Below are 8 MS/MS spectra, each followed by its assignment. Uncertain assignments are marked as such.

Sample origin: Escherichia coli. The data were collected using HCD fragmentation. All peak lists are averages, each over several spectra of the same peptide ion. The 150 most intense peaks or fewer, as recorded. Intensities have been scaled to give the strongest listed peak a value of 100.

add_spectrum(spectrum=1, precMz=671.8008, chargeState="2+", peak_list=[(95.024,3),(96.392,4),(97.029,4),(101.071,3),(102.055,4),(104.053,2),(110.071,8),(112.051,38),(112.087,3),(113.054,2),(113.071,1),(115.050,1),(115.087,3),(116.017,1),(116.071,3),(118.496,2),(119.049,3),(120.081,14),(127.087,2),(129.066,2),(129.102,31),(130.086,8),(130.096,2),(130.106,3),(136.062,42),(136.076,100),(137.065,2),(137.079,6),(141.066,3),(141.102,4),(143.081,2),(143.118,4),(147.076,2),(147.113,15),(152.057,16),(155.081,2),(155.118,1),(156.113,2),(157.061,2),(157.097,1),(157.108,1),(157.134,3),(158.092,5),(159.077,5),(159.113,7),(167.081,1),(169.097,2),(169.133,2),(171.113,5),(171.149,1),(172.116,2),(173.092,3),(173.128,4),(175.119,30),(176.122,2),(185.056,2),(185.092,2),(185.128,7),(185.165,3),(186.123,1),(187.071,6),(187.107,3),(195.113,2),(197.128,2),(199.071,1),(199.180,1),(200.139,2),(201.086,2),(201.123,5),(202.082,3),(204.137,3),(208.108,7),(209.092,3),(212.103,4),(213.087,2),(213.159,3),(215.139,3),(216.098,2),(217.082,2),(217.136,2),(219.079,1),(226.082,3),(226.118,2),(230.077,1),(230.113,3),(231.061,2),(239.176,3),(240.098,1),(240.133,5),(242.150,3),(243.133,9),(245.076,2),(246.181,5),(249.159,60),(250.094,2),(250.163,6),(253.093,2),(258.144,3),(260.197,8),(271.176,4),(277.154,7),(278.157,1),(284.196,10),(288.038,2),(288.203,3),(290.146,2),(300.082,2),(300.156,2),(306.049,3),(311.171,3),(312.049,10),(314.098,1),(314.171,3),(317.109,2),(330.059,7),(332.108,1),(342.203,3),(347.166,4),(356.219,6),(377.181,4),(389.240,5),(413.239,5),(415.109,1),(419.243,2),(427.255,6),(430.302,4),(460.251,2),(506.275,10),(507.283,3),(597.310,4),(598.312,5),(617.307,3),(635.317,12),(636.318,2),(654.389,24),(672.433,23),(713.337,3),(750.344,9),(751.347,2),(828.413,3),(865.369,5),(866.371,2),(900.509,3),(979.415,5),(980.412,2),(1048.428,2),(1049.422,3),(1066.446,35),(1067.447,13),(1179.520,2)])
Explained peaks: 102.055 = imm E, 104.053 = imm M, 112.087 = imm R-NH3, 136.076 = imm Y, 137.079 = imm Y M+1, 157.108 = y1-H2O, 158.092 = y1-NH3, 175.119 = y1, 176.122 = y1 M+1, 249.159 = a2, 250.163 = a2 M+1, 271.176 = y2-NH3, 277.154 = b2, 278.157 = b2 M+1, 288.203 = y2, 314.098 = internal DES-H2O, 317.109 = internal SND, 332.108 = internal DES, 419.243 = y3, 506.275 = y4, 507.283 = y4 M+1, 617.307 = y5-H2O, 635.317 = y5, 636.318 = y5 M+1, 750.344 = y6, 751.347 = y6 M+1, 865.369 = y7, 866.371 = y7 M+1, 979.415 = y8, 980.412 = y8 M+1, 1048.428 = y9-H2O, 1049.422 = y9-NH3, 1066.446 = y9, 1067.447 = y9 M+1, 1179.520 = y10
Best match: YISNDDESMIR
How sure: 0.99
Alternative assignments: -
Formula: C55H87N15O22S
Calculated monoisotopic mass: 1341.5871 Da

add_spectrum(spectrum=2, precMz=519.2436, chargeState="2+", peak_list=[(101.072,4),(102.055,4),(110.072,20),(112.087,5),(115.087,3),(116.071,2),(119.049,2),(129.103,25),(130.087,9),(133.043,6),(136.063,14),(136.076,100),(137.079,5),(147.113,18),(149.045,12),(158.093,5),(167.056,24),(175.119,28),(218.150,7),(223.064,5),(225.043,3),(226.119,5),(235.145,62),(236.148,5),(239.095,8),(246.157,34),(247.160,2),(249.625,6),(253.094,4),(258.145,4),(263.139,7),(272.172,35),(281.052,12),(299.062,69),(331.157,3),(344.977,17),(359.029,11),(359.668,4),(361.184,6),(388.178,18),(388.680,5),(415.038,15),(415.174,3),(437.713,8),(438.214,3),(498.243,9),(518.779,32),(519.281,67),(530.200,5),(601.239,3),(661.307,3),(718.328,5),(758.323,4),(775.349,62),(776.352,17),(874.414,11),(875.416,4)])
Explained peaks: 110.072 = imm H, 112.087 = imm R-NH3, 136.076 = imm Y, 137.079 = imm Y M+1, 158.093 = y1-NH3, 175.119 = y1, 235.145 = a2, 236.148 = a2 M+1, 246.157 = y2, 247.160 = y2 M+1, 249.625 = y4²⁺, 253.094 = internal HD, 263.139 = b2, 331.157 = y5²⁺, 359.668 = y6²⁺, 361.184 = y3, 388.178 = y7²⁺, 388.680 = y7²⁺ M+1, 415.174 = internal GGYH, 437.713 = y8²⁺, 438.214 = y8²⁺ M+1, 498.243 = y4, 661.307 = y5, 718.328 = y6, 758.323 = y7-NH3, 775.349 = y7, 776.352 = y7 M+1, 874.414 = y8, 875.416 = y8 M+1
Best match: YVGGYHDAR
How sure: 0.99
Alternative assignments: -
Formula: C46H64N14O14
Calculated monoisotopic mass: 1036.4726 Da

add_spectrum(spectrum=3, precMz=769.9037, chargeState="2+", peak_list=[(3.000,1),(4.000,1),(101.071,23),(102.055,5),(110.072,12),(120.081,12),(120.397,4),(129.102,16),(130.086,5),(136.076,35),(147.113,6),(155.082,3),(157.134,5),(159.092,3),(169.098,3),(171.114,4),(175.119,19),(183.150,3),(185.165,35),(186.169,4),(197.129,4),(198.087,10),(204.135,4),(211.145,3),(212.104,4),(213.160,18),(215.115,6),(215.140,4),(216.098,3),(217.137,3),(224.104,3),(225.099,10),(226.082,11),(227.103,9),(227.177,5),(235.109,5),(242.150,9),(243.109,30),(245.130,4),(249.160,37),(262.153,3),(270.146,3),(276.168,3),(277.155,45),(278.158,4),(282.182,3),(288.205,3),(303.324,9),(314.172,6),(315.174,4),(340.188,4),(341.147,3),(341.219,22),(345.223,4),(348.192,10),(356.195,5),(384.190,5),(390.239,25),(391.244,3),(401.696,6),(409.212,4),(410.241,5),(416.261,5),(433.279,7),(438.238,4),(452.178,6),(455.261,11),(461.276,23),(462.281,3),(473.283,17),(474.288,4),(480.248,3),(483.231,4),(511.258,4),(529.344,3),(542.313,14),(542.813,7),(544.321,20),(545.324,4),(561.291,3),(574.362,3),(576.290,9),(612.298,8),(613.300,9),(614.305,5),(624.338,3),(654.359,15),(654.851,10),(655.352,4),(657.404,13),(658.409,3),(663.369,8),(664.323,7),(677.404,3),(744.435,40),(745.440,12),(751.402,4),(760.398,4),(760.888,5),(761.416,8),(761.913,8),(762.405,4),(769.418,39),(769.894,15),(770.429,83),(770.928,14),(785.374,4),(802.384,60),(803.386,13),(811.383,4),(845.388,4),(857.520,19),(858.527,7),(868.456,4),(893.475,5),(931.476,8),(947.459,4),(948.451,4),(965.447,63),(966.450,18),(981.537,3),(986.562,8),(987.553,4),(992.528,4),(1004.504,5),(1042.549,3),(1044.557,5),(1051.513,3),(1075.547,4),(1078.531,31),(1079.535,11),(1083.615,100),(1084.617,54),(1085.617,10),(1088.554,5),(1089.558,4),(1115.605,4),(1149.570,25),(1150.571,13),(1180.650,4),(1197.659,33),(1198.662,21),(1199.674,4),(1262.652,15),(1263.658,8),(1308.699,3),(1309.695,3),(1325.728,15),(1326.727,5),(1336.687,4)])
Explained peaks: 102.055 = imm E, 110.072 = imm H, 136.076 = imm Y, 175.119 = y1, 249.160 = a2, 276.168 = y2, 277.155 = b2, 278.158 = b2 M+1, 348.192 = internal AIY, 390.239 = b3, 391.244 = b3 M+1, 401.696 = y6²⁺, 433.279 = a4, 461.276 = b4, 462.281 = b4 M+1, 483.231 = y7²⁺, 574.362 = b5, 576.290 = y4, 769.894 = precursor²⁺, 802.384 = y6, 803.386 = y6 M+1, 965.447 = y7, 966.450 = y7 M+1, 1078.531 = y8, 1079.535 = y8 M+1, 1149.570 = y9, 1150.571 = y9 M+1, 1262.652 = y10, 1263.658 = y10 M+1
Best match: YLLAIYPEYHTR
How sure: 0.99
Alternative assignments: -
Formula: C74H107N17O19
Calculated monoisotopic mass: 1537.7929 Da

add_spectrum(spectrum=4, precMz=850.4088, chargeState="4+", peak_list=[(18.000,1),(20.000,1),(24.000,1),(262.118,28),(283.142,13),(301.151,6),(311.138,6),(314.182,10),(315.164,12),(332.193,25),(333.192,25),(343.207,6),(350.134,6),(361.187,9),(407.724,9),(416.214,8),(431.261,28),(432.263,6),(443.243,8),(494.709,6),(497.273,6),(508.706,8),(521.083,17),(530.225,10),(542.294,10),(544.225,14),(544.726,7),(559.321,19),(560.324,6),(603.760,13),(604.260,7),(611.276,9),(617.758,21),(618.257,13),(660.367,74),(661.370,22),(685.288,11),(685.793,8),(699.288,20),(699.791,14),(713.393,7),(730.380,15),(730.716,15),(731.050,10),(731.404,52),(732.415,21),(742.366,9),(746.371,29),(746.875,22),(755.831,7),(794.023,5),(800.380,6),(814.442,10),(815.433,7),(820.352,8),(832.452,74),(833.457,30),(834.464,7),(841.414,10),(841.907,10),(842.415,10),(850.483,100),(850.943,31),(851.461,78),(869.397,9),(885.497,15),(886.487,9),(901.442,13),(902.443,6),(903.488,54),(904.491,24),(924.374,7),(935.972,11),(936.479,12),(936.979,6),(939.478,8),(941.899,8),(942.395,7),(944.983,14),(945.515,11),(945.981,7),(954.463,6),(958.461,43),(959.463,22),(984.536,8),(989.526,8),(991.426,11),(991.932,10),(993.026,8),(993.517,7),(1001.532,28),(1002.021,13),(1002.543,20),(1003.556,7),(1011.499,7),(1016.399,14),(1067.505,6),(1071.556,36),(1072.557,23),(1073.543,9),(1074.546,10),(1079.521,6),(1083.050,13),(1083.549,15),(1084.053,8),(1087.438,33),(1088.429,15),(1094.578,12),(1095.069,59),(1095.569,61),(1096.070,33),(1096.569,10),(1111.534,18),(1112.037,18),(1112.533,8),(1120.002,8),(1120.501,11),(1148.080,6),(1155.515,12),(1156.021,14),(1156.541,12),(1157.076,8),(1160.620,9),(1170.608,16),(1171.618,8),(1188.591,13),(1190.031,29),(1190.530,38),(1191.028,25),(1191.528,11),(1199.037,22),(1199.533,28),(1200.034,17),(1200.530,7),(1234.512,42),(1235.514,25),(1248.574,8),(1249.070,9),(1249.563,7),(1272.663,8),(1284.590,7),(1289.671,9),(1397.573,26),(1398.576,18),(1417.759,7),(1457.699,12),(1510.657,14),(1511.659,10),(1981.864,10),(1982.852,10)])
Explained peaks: 283.142 = internal FY-CO, 301.151 = internal ATQ, 311.138 = internal FY, 314.182 = y3-H2O, 315.164 = y3-NH3, 332.193 = y3, 350.134 = b3, 407.724 = y8-H2O²⁺, 416.214 = internal KEAS, 431.261 = y4, 432.263 = y4 M+1, 443.243 = y9-H2O²⁺, 508.706 = b9²⁺, 542.294 = y5-NH3, 544.225 = b10²⁺, 544.726 = b10²⁺ M+1, 559.321 = y5, 560.324 = y5 M+1, 617.758 = b11²⁺, 618.257 = b11²⁺ M+1, 660.367 = y6, 661.370 = y6 M+1, 699.288 = b12²⁺, 699.791 = b12²⁺ M+1, 713.393 = y7-H2O, 731.404 = y7, 732.415 = y7 M+1, 755.831 = b13²⁺, 814.442 = y8-H2O, 815.433 = y8-NH3, 820.352 = b14²⁺, 832.452 = y8, 833.457 = y8 M+1, 834.464 = y8 M+2, 903.488 = y9, 904.491 = y9 M+1, 935.972 = y18-H2O²⁺, 936.479 = y18-H2O²⁺ M+1, 936.979 = y18-H2O²⁺ M+2, 941.899 = b16²⁺, 942.395 = b16²⁺ M+1, 944.983 = y18²⁺, 984.536 = y10-H2O, 991.426 = b17²⁺, 991.932 = b17²⁺ M+1, 993.026 = y19-NH3²⁺, 993.517 = y19-NH3²⁺ M+1, 1001.532 = y19²⁺, 1002.021 = y19²⁺ M+1, 1016.399 = b9, 1074.546 = y20-NH3²⁺, 1083.050 = y20²⁺, 1083.549 = y20²⁺ M+1, 1084.053 = y20²⁺ M+2, 1087.438 = b10, 1088.429 = b10 M+1, 1120.002 = b19²⁺, 1120.501 = b19²⁺ M+1, 1148.080 = y21-NH3²⁺, 1155.515 = b20²⁺, 1156.021 = b20²⁺ M+1, 1156.541 = b20²⁺ M+2, 1160.620 = y12, 1190.031 = b21-H2O²⁺, 1190.530 = b21-H2O²⁺ M+1, 1191.028 = b21-H2O²⁺ M+2, 1191.528 = b21-H2O²⁺ M+3, 1199.037 = b21²⁺, 1199.533 = b21²⁺ M+1, 1200.034 = b21²⁺ M+2, 1200.530 = b21²⁺ M+3, 1234.512 = b11, 1235.514 = b11 M+1, 1248.574 = b22²⁺, 1249.070 = b22²⁺ M+1, 1249.563 = b22²⁺ M+2, 1289.671 = y13, 1397.573 = b12, 1398.576 = b12 M+1, 1417.759 = y14, 1510.657 = b13, 1511.659 = b13 M+1, 1981.864 = b17, 1982.852 = b17 M+1
Best match: YGEN[+0.9840]SHQQAAFYIEENVKEASVATATQVQGK
How sure: 0.85
Alternative assignments: YGENSHQQ[+0.9840]AAFYIEENVKEASVATATQVQGK (prob. 0.05); YGENSHQ[+0.9840]QAAFYIEENVKEASVATATQVQGK (prob. 0.05)
Same sequence; the site is what is uncertain.
Formula: C147H224N40O53
Calculated monoisotopic mass: 3397.6062 Da

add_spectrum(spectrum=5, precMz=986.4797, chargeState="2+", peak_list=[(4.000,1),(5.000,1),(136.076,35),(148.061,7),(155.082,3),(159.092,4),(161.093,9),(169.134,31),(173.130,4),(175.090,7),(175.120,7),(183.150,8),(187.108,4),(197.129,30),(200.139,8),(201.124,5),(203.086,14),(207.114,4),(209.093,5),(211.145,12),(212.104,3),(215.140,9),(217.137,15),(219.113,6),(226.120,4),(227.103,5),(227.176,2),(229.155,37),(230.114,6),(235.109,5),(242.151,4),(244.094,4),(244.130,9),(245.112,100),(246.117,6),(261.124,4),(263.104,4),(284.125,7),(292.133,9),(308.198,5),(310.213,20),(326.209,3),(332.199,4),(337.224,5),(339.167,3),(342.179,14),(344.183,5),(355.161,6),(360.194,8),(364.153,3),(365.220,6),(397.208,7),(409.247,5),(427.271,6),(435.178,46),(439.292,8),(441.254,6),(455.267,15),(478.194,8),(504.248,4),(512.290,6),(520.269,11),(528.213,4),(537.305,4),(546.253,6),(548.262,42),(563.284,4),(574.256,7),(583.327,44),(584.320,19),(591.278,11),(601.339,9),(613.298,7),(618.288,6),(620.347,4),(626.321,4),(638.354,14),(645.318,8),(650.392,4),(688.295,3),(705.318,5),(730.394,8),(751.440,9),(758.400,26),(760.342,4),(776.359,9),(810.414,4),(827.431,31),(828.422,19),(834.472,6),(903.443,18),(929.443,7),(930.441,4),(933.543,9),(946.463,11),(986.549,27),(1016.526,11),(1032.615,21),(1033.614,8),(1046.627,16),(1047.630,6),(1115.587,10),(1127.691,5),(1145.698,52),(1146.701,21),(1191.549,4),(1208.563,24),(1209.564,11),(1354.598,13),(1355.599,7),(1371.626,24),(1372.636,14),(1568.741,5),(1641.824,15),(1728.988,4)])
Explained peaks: 136.076 = imm Y, 161.093 = y2, 207.114 = a2, 235.109 = b2, 292.133 = y3, 364.153 = b3, 478.194 = b4, 563.284 = a5, 574.256 = b5-NH3, 591.278 = b5, 601.339 = y6, 688.295 = b6-NH3, 705.318 = b6, 776.359 = b7, 929.443 = b9-NH3, 930.441 = b9-NH3 M+1, 946.463 = b9, 1208.563 = b11, 1209.564 = b11 M+1, 1354.598 = b12-NH3, 1355.599 = b12-NH3 M+1, 1371.626 = b12, 1372.636 = b12 M+1
Best match: YAENINAGLFDYPVLMAA
How sure: 0.99
Alternative assignments: -
Formula: C91H134N20O27S
Calculated monoisotopic mass: 1970.9448 Da

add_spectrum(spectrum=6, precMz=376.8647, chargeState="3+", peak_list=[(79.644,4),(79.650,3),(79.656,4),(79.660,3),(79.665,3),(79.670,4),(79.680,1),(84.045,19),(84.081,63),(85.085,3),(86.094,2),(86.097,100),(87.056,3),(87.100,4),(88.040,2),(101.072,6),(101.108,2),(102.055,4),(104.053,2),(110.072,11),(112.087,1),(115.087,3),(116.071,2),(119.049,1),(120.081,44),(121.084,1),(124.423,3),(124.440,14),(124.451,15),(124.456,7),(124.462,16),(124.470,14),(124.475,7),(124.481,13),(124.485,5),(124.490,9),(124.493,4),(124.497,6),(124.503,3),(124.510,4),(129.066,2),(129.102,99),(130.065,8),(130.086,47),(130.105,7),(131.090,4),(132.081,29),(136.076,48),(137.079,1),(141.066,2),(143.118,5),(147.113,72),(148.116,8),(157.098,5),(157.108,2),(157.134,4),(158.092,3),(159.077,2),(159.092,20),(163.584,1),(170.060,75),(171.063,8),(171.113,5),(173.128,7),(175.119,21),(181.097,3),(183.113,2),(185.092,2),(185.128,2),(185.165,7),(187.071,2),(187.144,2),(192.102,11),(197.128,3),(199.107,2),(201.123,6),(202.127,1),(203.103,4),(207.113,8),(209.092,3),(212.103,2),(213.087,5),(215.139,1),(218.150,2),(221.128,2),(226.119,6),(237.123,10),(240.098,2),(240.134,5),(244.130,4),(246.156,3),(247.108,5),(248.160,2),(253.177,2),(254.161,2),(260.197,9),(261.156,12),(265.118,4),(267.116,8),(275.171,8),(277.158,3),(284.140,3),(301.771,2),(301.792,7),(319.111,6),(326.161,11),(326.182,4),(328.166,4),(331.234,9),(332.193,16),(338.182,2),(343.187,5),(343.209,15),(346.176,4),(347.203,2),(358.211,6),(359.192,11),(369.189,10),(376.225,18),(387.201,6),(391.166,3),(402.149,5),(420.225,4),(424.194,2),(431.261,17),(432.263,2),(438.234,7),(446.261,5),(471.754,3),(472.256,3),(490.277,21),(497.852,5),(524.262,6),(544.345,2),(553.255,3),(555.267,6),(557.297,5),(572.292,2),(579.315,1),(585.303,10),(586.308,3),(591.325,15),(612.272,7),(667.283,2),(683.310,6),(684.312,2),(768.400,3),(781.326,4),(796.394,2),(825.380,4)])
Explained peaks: 84.045 = imm Q-NH3, 84.081 = imm K-NH3, 85.085 = imm K-NH3 M+1, 86.097 = imm L/I, 87.100 = imm L/I M+1, 88.040 = imm D, 101.072 = imm Q, 101.108 = imm K, 112.087 = imm R-NH3, 129.102 = y1-H2O, 130.086 = y1-NH3, 130.105 = y1-H2O M+1, 131.090 = y1-NH3 M+1, 147.113 = y1, 148.116 = y1 M+1, 159.092 = imm W, 163.584 = b2-NH3²⁺, 260.197 = y2, 326.161 = b2-NH3, 331.234 = y3, 343.187 = b2, 369.189 = internal RPD, 391.166 = b6-NH3²⁺, 446.261 = y4, 471.754 = y8²⁺, 472.256 = y8²⁺ M+1, 555.267 = b4, 557.297 = y5-NH3, 781.326 = b6-NH3
Best match: WRPDQDALK
How sure: 0.99
Alternative assignments: -
Formula: C50H77N15O15
Calculated monoisotopic mass: 1127.5724 Da

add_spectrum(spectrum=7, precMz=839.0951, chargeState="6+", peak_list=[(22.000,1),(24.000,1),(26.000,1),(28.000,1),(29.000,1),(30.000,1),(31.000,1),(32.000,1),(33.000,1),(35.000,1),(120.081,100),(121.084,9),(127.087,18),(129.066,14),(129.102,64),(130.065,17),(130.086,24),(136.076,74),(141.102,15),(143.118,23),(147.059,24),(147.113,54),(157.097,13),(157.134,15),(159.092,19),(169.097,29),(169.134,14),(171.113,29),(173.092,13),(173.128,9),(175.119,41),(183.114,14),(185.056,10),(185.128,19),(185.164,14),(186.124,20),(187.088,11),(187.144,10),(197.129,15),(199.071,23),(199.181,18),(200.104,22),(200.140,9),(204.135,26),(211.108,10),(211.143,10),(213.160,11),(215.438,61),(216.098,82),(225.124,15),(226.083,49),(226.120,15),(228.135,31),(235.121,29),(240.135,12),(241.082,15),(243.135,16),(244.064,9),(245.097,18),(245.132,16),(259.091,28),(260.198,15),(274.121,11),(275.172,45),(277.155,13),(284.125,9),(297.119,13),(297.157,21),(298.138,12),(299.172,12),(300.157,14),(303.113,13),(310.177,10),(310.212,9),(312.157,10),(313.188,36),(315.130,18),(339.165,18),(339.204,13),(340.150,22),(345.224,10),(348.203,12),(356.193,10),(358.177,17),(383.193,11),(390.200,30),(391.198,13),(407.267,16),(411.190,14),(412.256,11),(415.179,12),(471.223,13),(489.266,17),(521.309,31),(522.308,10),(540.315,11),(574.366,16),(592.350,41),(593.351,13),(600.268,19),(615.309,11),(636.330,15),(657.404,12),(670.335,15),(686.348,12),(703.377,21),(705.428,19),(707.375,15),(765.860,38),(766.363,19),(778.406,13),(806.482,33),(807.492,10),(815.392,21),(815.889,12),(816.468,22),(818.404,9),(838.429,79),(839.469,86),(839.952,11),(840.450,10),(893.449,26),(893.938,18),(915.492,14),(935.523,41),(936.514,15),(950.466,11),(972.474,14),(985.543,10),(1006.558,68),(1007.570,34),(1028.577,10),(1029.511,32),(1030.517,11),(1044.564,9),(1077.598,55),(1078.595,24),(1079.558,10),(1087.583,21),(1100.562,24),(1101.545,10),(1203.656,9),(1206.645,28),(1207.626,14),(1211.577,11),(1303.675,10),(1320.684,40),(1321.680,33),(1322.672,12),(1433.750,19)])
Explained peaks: 120.081 = imm F, 121.084 = imm F M+1, 129.102 = y1-H2O, 130.086 = y1-NH3, 136.076 = imm Y, 147.113 = y1, 159.092 = imm W, 204.135 = y3²⁺, 260.198 = y2, 297.119 = internal NEA-H2O, 299.172 = internal LAN, 315.130 = internal NEA, 407.267 = y3, 521.309 = y4, 522.308 = y4 M+1, 592.350 = y5, 593.351 = y5 M+1, 705.428 = y6, 806.482 = y7, 807.492 = y7 M+1, 935.523 = y8, 936.514 = y8 M+1, 1006.558 = y9, 1007.570 = y9 M+1, 1077.598 = y10, 1078.595 = y10 M+1, 1079.558 = y19-NH3²⁺, 1206.645 = y11, 1303.675 = y12-NH3, 1320.684 = y12, 1321.680 = y12 M+1, 1322.672 = y12 M+2, 1433.750 = y13
Best match: WWYPVHC[+57.0215]ILSITFMLKDILM[+15.9949]YQDLIRN[+0.9840]ELNEAAETLANFLK
How sure: 0.40
Alternative assignments: WWYPVHC[+57.0215]ILSITFM[+15.9949]LKDILMYQDLIRN[+0.9840]ELNEAAETLANFLK (prob. 0.30); WWYPVHC[+57.0215]ILSITFM[+15.9949]LKDILMYQ[+0.9840]DLIRNELNEAAETLANFLK (prob. 0.10); WW[+15.9949]YPVHC[+57.0215]ILSITFMLKDILMYQDLIRN[+0.9840]ELNEAAETLANFLK (prob. 0.05)
Same sequence; the site is what is uncertain.

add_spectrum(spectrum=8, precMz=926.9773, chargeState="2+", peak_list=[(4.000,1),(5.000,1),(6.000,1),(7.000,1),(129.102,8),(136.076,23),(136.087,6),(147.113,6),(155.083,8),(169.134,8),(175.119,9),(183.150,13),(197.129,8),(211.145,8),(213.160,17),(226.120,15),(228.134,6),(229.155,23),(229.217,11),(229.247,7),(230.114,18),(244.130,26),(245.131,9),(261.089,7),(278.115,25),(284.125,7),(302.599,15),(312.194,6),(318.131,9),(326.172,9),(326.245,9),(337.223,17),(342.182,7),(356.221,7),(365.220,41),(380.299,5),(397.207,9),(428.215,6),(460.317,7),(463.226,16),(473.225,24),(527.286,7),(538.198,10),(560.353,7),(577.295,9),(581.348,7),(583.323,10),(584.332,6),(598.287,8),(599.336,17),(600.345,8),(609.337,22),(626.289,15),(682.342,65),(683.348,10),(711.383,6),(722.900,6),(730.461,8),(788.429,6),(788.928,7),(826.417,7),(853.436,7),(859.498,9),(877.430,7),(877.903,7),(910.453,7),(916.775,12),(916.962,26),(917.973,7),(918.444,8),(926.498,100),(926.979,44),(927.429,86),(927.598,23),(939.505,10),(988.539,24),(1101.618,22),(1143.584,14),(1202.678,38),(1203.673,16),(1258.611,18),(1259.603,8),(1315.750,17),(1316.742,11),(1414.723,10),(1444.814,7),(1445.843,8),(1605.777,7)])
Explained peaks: 129.102 = y1-H2O, 136.076 = imm Y, 147.113 = y1, 261.089 = b2-NH3, 278.115 = b2, 473.225 = internal TLEE, 538.198 = b4, 560.353 = y5, 722.900 = y13²⁺, 730.461 = y7, 788.429 = y14²⁺, 788.928 = y14²⁺ M+1, 859.498 = y8, 918.444 = precursor-NH3²⁺, 926.979 = precursor²⁺, 988.539 = y9, 1101.618 = y10, 1202.678 = y11, 1203.673 = y11 M+1, 1315.750 = y12, 1316.742 = y12 M+1, 1444.814 = y13, 1605.777 = b14
Best match: YNMELTLEEAVRGVTK
How sure: 0.99
Alternative assignments: -
Formula: C80H133N21O27S
Calculated monoisotopic mass: 1851.9400 Da